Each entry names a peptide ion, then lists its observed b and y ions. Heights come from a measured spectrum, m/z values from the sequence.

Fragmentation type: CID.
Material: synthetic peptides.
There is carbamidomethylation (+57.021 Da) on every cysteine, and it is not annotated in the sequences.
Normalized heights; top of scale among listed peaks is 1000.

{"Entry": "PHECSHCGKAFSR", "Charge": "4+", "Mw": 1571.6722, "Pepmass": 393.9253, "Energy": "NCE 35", "peaks": [[118.06, 1, "b2++"], [131.58, 1, "y2++"], [175.12, 21, "y1+"], [182.58, 5, "b3++"], [203.46, 1, "y5+++"], [205.11, 10, "y3++"], [222.46, 5, "y6+++"], [235.12, 167, "b2+"], [240.63, 28, "y4++"], [250.10, 11, "b6+++"], [262.15, 108, "y2+"], [275.81, 10, "y7+++"], [304.68, 17, "y5++"], [306.12, 9, "b5++"], [321.49, 24, "y8+++"], [333.19, 20, "y6++"], [350.50, 35, "y9+++"], [364.16, 30, "b3+"], [365.15, 86, "b9+++"], [374.65, 233, "b6++"], [403.85, 67, "y10+++"], [409.22, 115, "y3+"], [413.21, 152, "y7++"], [437.85, 25, "b11+++"], [446.86, 230, "y11+++"], [454.66, 32, "b7++"], [466.86, 14, "b12+++"], [480.26, 97, "y4+"], [481.73, 97, "y8++"], [483.17, 46, "b8++"], [492.55, 1000, "y12+++"], [524.19, 11, "b4+"], [525.25, 37, "y9++"], [547.22, 97, "b9++"], [582.74, 6, "b10++"], [605.27, 32, "y10++"], [608.35, 5, "y5+"], [611.22, 9, "b5+"], [656.27, 1, "b11++"], [665.37, 20, "y6+"], [669.79, 11, "y11++"], [699.79, 1, "b12++"], [748.28, 5, "b6+"], [825.40, 4, "y7+"], [908.31, 1, "b7+"], [965.34, 3, "b8+"]]}

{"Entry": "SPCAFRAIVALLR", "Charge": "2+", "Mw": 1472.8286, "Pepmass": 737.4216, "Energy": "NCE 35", "peaks": [[288.20, 23, "y2+"], [345.12, 43, "b3+"], [360.17, 63, "b6++"], [378.26, 32, "y7++"], [401.29, 35, "y3+"], [452.23, 12, "b8++"], [456.31, 4, "y8++"], [472.32, 32, "y4+"], [537.28, 27, "b10++"], [563.23, 49, "b5+"], [565.36, 30, "y10++"], [571.39, 117, "y5+"], [593.82, 145, "b11++"], [645.38, 80, "y11++"], [650.37, 43, "b12++"], [684.48, 82, "y6+"], [719.33, 1000, "b6+"], [755.51, 135, "y7+"], [790.37, 41, "b7+"], [911.61, 23, "y8+"], [1002.52, 44, "b9+"], [1058.68, 17, "y9+"], [1073.56, 58, "b10+"], [1186.64, 59, "b11+"], [1289.75, 4, "y11+"], [1299.72, 86, "b12+"]]}

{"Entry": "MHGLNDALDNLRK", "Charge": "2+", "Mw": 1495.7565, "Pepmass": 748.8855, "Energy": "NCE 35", "peaks": [[269.11, 532, "b2+"], [303.21, 49, "y2+"], [326.13, 206, "b3+"], [334.64, 6, "b6++"], [370.16, 11, "b7++"], [415.25, 10, "y7++"], [416.30, 51, "y3+"], [426.71, 17, "b8++"], [439.21, 104, "b4+"], [484.22, 26, "b9++"], [529.78, 45, "y9++"], [530.34, 727, "y4+"], [541.24, 13, "b10++"], [553.26, 128, "b5+"], [586.33, 20, "y10++"], [597.78, 36, "b11++"], [614.84, 596, "y11++"], [645.37, 264, "y5+"], [668.28, 510, "b6+"], [675.83, 295, "b12++"], [683.37, 734, "y12++"], [758.45, 116, "y6+"], [829.49, 692, "y7+"], [852.40, 180, "b8+"], [944.52, 231, "y8+"], [967.43, 583, "b9+"], [1058.56, 433, "y9+"], [1081.47, 49, "b10+"], [1171.64, 131, "y10+"], [1194.56, 83, "b11+"], [1228.66, 1000, "y11+"], [1350.66, 25, "b12+"], [1365.72, 15, "y12+"]]}

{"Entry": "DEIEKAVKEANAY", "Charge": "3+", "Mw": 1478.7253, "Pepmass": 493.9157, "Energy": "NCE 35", "peaks": [[182.08, 363, "y1+"], [245.08, 174, "b2+"], [253.12, 64, "y2+"], [308.15, 6, "b5++"], [343.67, 17, "b6++"], [348.17, 5, "y6++"], [358.16, 49, "b3+"], [367.16, 21, "y3+"], [393.21, 41, "b7++"], [433.22, 46, "y8++"], [457.25, 24, "b8++"], [497.27, 18, "y9++"], [521.77, 16, "b9++"], [557.29, 95, "b10++"], [561.79, 74, "y10++"], [567.24, 38, "y5+"], [614.31, 296, "b11++"], [615.30, 65, "b5+"], [618.34, 292, "y11++"], [649.83, 1000, "b12++"], [682.86, 8, "y12++"], [686.34, 46, "b6+"], [695.34, 30, "y6+"], [785.40, 289, "b7+"], [794.40, 10, "y7+"], [865.44, 3, "y8+"], [913.50, 4, "b8+"], [1042.54, 1, "b9+"], [1113.58, 1, "b10+"]]}

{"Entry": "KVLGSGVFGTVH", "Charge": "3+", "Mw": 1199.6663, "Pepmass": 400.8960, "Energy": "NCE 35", "peaks": [[128.08, 1, "y2++"], [156.08, 44, "y1+"], [171.13, 1, "b3++"], [178.60, 2, "y3++"], [207.11, 8, "y4++"], [228.17, 10, "b2+"], [243.16, 2, "b5++"], [255.15, 12, "y2+"], [271.67, 228, "b6++"], [280.64, 1000, "y5++"], [321.20, 502, "b7++"], [330.18, 31, "y6++"], [341.25, 29, "b3+"], [356.19, 52, "y3+"], [358.69, 15, "y7++"], [394.74, 99, "b8++"], [398.28, 1, "b4+"], [413.21, 533, "y4+"], [423.25, 57, "b9++"], [430.72, 15, "y9++"], [473.77, 15, "b10++"], [485.31, 21, "b5+"], [487.26, 14, "y10++"], [523.31, 4, "b11++"], [536.79, 11, "y11++"], [542.33, 364, "b6+"], [560.28, 610, "y5+"], [641.40, 584, "b7+"], [659.35, 4, "y6+"], [716.37, 1, "y7+"], [788.47, 6, "b8+"], [845.49, 1, "b9+"], [860.43, 1, "y9+"]]}

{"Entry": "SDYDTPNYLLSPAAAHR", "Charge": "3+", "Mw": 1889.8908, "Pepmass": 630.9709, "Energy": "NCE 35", "peaks": [[175.12, 1, "y1+"], [192.11, 1, "y3++"], [203.07, 59, "b2+"], [263.15, 1, "y5++"], [311.67, 48, "y6++"], [312.18, 48, "y2+"], [355.19, 42, "y7++"], [366.13, 70, "b3+"], [383.21, 15, "y3+"], [411.73, 6, "y8++"], [454.25, 19, "y4+"], [468.27, 23, "y9++"], [481.16, 100, "b4+"], [525.29, 22, "y5+"], [582.20, 200, "b5+"], [606.83, 38, "y11++"], [622.34, 113, "y6+"], [655.35, 4, "y12++"], [705.88, 588, "y13++"], [709.37, 51, "y7+"], [763.39, 738, "y14++"], [793.30, 8, "b7+"], [822.46, 27, "y8+"], [844.92, 1000, "y15++"], [858.90, 4, "b16++"], [902.44, 11, "y16++"], [935.54, 6, "y9+"], [956.36, 10, "b8+"], [1069.45, 12, "b9+"], [1098.61, 3, "y10+"], [1182.53, 3, "b10+"], [1269.56, 5, "b11+"], [1579.73, 1, "b15+"]]}

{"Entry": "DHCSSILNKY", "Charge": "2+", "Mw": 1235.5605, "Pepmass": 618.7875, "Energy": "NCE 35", "peaks": [[182.08, 67, "y1+"], [253.09, 230, "b2+"], [294.10, 29, "b5++"], [310.18, 119, "y2+"], [350.64, 26, "b6++"], [369.21, 40, "y6++"], [407.18, 68, "b7++"], [413.12, 131, "b3+"], [424.22, 118, "y3+"], [464.20, 66, "b8++"], [500.16, 81, "b4+"], [528.25, 1000, "b9++"], [537.30, 323, "y4+"], [561.27, 502, "y9++"], [650.39, 65, "y5+"], [700.27, 240, "b6+"], [737.42, 136, "y6+"], [813.36, 437, "b7+"], [824.45, 193, "y7+"], [927.40, 284, "b8+"], [984.48, 327, "y8+"], [1055.49, 87, "b9+"], [1121.54, 1, "y9+"]]}

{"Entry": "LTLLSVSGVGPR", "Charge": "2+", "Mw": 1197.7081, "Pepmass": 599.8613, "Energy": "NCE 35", "peaks": [[175.12, 9, "y1+"], [215.14, 33, "b2+"], [272.17, 116, "y2+"], [286.66, 1, "y6++"], [328.22, 125, "b3+"], [329.19, 474, "y3+"], [336.20, 1, "y7++"], [379.71, 25, "y8++"], [428.26, 90, "y4+"], [436.25, 11, "y9++"], [441.31, 203, "b4+"], [485.28, 502, "y5+"], [492.80, 263, "y10++"], [528.34, 93, "b5+"], [543.32, 28, "y11++"], [572.32, 625, "y6+"], [627.41, 130, "b6+"], [671.38, 376, "y7+"], [714.44, 92, "b7+"], [758.42, 1000, "y8+"], [771.46, 24, "b8+"], [870.53, 118, "b9+"], [871.50, 361, "y9+"], [927.55, 77, "b10+"], [984.58, 163, "y10+"], [1024.60, 3, "b11+"], [1085.63, 8, "y11+"]]}

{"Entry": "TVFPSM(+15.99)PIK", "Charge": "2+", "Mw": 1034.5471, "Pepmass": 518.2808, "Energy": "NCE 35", "peaks": [[147.11, 1, "y1+"], [201.12, 237, "b2+"], [260.20, 1, "y2+"], [348.19, 176, "b3+"], [357.25, 9, "y3+"], [418.22, 1000, "y7++"], [445.24, 5, "b4+"], [467.76, 6, "y8++"], [504.29, 2, "y4+"], [591.32, 9, "y5+"], [679.31, 6, "b6+"], [688.37, 394, "y6+"], [776.36, 1, "b7+"], [835.44, 824, "y7+"], [889.45, 23, "b8+"]]}